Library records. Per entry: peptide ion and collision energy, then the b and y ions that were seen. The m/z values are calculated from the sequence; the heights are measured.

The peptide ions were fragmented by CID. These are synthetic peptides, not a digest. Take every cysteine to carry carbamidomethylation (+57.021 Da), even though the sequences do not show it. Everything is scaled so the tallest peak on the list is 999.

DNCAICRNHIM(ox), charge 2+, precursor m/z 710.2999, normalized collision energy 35
1. 279.1373|70 [y2]
2. 390.1078|40 [b3]
3. 416.1962|40 [y3]
4. 461.1449|50 [b4]
5. 515.7497|30 [y8++]
6. 530.2391|40 [y4]
7. 571.2349|999 [b9++]
8. 574.2290|40 [b5]
9. 595.7650|70 [y9++]
10. 627.7770|460 [b10++]
11. 652.7864|450 [y10++]
12. 686.3403|80 [y5]
13. 846.3709|180 [y6]
14. 890.3607|70 [b7]
15. 959.4550|80 [y7]
16. 1004.4037|120 [b8]
17. 1030.4921|50 [y8]
18. 1141.4625|210 [b9]
19. 1254.5466|20 [b10]

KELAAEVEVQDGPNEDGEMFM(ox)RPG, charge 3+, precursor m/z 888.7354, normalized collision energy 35
1. 258.1448|11 [b2]
2. 312.1521|21 [y5++]
3. 321.6765|11 [b6++]
4. 329.1932|221 [y3]
5. 371.2289|42 [b3]
6. 377.6724|200 [y6++]
7. 435.7320|21 [b8++]
8. 442.2660|95 [b4]
9. 470.7044|42 [y8++]
10. 476.2286|221 [y4]
11. 485.2662|42 [b9++]
12. 513.3031|168 [b5]
13. 528.2179|74 [y9++]
14. 549.2955|42 [b10++]
15. 592.7392|42 [y10++]
16. 606.8090|53 [b11++]
17. 623.2970|620 [y5]
18. 635.3197|32 [b12++]
19. 642.3457|284 [b6]
20. 649.7606|42 [y11++]
21. 683.8461|95 [b13++]
22. 698.2870|473 [y12++]
23. 726.7977|431 [y13++]
24. 740.8676|147 [b14++]
25. 741.4141|579 [b7]
26. 754.3375|673 [y6]
27. 784.3112|494 [y14++]
28. 805.3889|368 [b15++]
29. 848.3405|778 [y15++]
30. 862.9023|473 [b16++]
31. 870.4567|999 [b8]
32. 897.8747|53 [y16++]
33. 940.4016|473 [y8]
34. 955.9343|400 [b18++]
35. 962.3960|326 [y17++]
36. 969.5251|515 [b9]
37. 1011.9302|116 [y18++]
38. 1021.4546|421 [b19++]
39. 1055.4285|400 [y9]
40. 1076.4515|84 [y19++]
41. 1094.9888|126 [b20++]
42. 1097.5837|379 [b10]
43. 1111.9701|63 [y20++]
44. 1147.4886|63 [y21++]
45. 1168.5065|368 [b21++]
46. 1184.4711|126 [y10]
47. 1204.0306|53 [y22++]
48. 1212.6107|410 [b11]
49. 1246.5570|862 [b22++]
50. 1268.5520|42 [y23++]
51. 1269.6321|242 [b12]
52. 1295.0834|21 [b23++]
53. 1298.5140|42 [y11]
54. 1395.5668|74 [y12]
55. 1452.5883|105 [y13]
56. 1480.7278|21 [b14]
57. 1567.6151|74 [y14]
58. 1695.6737|21 [y15]
59. 1910.8615|11 [b18]

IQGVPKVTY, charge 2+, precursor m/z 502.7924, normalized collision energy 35
1. 182.0812|100 [y1]
2. 242.1499|380 [b2]
3. 283.1288|60 [y2]
4. 299.1714|90 [b3]
5. 304.1761|20 [y5++]
6. 353.7103|30 [y6++]
7. 382.1973|20 [y3]
8. 398.2398|340 [b4]
9. 412.2554|80 [b8++]
10. 446.2504|150 [y8++]
11. 495.2926|50 [b5]
12. 607.3450|709 [y5]
13. 623.3875|20 [b6]
14. 706.4134|40 [y6]
15. 722.4559|50 [b7]
16. 763.4349|999 [y7]
17. 823.5036|160 [b8]
18. 891.4935|10 [y8]

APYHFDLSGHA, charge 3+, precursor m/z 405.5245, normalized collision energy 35
1. 169.0972|69 [b2]
2. 227.1139|34 [y2]
3. 284.1353|69 [y3]
4. 300.1428|34 [y6++]
5. 308.6476|69 [b5++]
6. 366.1610|413 [b6++]
7. 371.1674|276 [y4]
8. 373.6770|276 [y7++]
9. 422.7030|69 [b7++]
10. 442.2065|69 [y8++]
11. 466.2191|34 [b8++]
12. 469.2194|103 [b4]
13. 484.2514|172 [y5]
14. 523.7382|999 [y9++]
15. 563.2593|207 [b10++]
16. 572.2645|965 [y10++]
17. 599.2784|69 [y6]
18. 746.3468|69 [y7]

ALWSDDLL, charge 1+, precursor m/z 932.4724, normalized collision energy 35
1. 371.2078|10 [b3]
2. 562.2719|40 [y5]
3. 573.2667|70 [b5]
4. 688.2937|130 [b6]
5. 748.3512|230 [y6]
6. 801.3777|999 [b7]

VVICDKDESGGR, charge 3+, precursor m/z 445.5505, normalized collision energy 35
1. 199.1441|150 [b2]
2. 289.1619|20 [y3]
3. 312.2282|20 [b3]
4. 376.1939|40 [y4]
5. 415.7075|10 [b7++]
6. 432.1963|30 [y8++]
7. 480.2288|40 [b8++]
8. 512.2116|220 [y9++]
9. 523.7448|20 [b9++]
10. 568.7537|999 [y10++]
11. 618.2879|120 [y11++]

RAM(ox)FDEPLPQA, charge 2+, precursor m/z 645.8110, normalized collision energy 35
1. 315.1663|440 [y3]
2. 428.2504|40 [y4]
3. 488.7315|30 [b8++]
4. 537.2579|90 [b9++]
5. 601.2872|410 [b10++]
6. 637.2762|40 [b5]
7. 863.3716|80 [b7]
8. 976.4557|999 [b8]

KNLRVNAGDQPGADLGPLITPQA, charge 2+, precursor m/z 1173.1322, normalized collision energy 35
1. 416.2140|85 [y4]
2. 512.3303|51 [b4]
3. 529.2980|34 [y5]
4. 611.3987|51 [b5]
5. 625.8336|34 [b12++]
6. 642.3821|34 [y6]
7. 718.8657|34 [b14++]
8. 725.4417|169 [b6]
9. 739.4349|102 [y7]
10. 796.4788|237 [b7]
11. 803.9185|34 [b16++]
12. 852.4448|68 [b17++]
13. 853.5002|85 [b8]
14. 908.9869|68 [b18++]
15. 909.5404|254 [y9]
16. 965.5289|474 [b19++]
17. 968.5272|999 [b9]
18. 995.5212|68 [y20++]
19. 1016.0527|559 [b20++]
20. 1024.5674|34 [y10]
21. 1052.0632|34 [y21++]
22. 1064.5791|135 [b21++]
23. 1096.5858|390 [b10]
24. 1109.0847|135 [y22++]
25. 1128.6084|254 [b22++]
26. 1152.6259|34 [y12]
27. 1193.6385|34 [b11]
28. 1249.6787|203 [y13]
29. 1250.6600|102 [b12]
30. 1321.6971|102 [b13]
31. 1377.7373|203 [y14]
32. 1436.7241|559 [b14]
33. 1549.8081|152 [b15]
34. 1606.8296|119 [b16]
35. 1816.9664|51 [b18]
36. 1930.0505|135 [b19]

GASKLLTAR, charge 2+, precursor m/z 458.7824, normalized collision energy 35
1. 129.0659|10 [b2]
2. 175.1190|80 [y1]
3. 216.0979|190 [b3]
4. 229.1421|30 [b5++]
5. 246.1561|40 [y2]
6. 344.1928|50 [b4]
7. 347.2037|230 [y3]
8. 351.2371|160 [y6++]
9. 394.7531|380 [y7++]
10. 430.2716|90 [y8++]
11. 460.2878|30 [y4]
12. 570.3610|90 [b6]
13. 573.3719|999 [y5]
14. 671.4086|30 [b7]
15. 701.4669|80 [y6]
16. 742.4457|30 [b8]
17. 788.4988|80 [y7]